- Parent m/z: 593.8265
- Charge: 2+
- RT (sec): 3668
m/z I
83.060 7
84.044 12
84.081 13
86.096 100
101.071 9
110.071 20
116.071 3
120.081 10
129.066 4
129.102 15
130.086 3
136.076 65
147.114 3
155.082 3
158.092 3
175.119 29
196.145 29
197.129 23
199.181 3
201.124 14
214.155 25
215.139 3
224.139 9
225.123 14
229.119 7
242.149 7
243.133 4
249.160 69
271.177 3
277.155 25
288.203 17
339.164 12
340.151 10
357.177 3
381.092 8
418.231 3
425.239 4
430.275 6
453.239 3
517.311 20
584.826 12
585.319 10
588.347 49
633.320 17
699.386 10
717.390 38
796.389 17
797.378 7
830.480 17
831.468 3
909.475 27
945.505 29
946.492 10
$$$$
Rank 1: QLDLEASAALR
How sure: very strong, 99%
Elemental formula: C50H87N15O18; Monoisotopic mass: 1185.6354 Da; Mass error: +2.6 ppm; Intensity explained: 55%; Bonds covered: 8 of 10; Neutral mass: 1185.638 Da; Order not shown by the fragments: Q1-L2
Peaks accounted for:
m/z 84.044: imm. E-18
m/z 86.096: imm. L/I
m/z 101.071: a1
m/z 158.092: y1-17
m/z 175.119: y1
m/z 201.124: internal LD-28
m/z 214.155: a2
m/z 215.139: internal LE-28
m/z 224.139: b2-18
m/z 225.123: b2-17
m/z 229.119: internal LD
m/z 242.149: b2
m/z 243.133: internal LE
m/z 271.177: y2-17
m/z 288.203: y2
m/z 339.164: b3-18
m/z 340.151: b3-17
m/z 357.177: b3
m/z 430.275: y4
m/z 453.239: b4-17
m/z 517.311: y5
m/z 584.826: precursor-18^2
m/z 585.319: precursor-17^2
m/z 588.347: y6
m/z 699.386: y7-18
m/z 717.390: y7
m/z 830.480: y8
m/z 945.505: y9

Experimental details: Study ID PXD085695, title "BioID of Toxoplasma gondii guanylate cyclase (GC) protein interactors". Derived from Toxoplasma gondii RH. Protein cleavage by trypsin. Instrument of acquisition: Q Exactive.